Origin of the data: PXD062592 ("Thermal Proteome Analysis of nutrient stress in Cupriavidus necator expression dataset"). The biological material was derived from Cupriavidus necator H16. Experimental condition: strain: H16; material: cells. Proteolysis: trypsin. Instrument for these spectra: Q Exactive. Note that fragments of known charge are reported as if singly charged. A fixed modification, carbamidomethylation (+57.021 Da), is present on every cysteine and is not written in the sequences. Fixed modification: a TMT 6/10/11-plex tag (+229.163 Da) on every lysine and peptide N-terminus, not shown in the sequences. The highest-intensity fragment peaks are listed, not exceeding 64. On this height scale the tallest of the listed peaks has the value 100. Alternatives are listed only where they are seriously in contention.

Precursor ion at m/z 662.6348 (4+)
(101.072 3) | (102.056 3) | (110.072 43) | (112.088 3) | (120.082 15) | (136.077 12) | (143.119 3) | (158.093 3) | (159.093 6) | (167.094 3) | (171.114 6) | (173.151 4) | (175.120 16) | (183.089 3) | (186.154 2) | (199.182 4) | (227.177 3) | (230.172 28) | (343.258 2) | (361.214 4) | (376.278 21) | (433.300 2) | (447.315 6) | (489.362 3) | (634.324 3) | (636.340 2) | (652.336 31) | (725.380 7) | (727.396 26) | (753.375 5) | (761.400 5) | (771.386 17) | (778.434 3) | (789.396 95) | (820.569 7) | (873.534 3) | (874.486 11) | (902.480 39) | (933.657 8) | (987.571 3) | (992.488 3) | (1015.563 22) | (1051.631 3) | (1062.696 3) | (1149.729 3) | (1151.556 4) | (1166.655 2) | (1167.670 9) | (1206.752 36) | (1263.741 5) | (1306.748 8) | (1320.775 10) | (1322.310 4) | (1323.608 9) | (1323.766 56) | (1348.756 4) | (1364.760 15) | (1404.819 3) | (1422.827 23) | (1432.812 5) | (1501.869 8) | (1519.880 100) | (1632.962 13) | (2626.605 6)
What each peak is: imm Q 101.072 | imm E 102.056 | imm H 110.072 | imm F 120.082 | internal-IL-CO 199.182 | internal-IL 227.177 | intact tag 230.172 | y1 376.278 | b3-H2O 634.324 | b3 652.336 | a4 761.400 | b4-H2O 771.386 | b4 789.396 | y3 820.569 | y12²⁺ 873.534 | a5 874.486 | b5 902.480 | y4 933.657 | a6 987.571 | b6 1015.563 | y5 1062.696 | y6 1149.729 | y7 1206.752 | y9-H2O 1404.819 | y9 1422.827 | y10-H2O 1501.869 | y10 1519.880 | y11 1632.962
Proposed sequence: M[Oxidation]FQHILLPTDGSELSKK, probability 0.99
Calculated mass: 2646.5023 Da
Explained intensity: 68%
Bond coverage: 12 of 16
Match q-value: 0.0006
Protein: Universal stress protein (H16_A2220, Q0K9K4)
Location: 1-17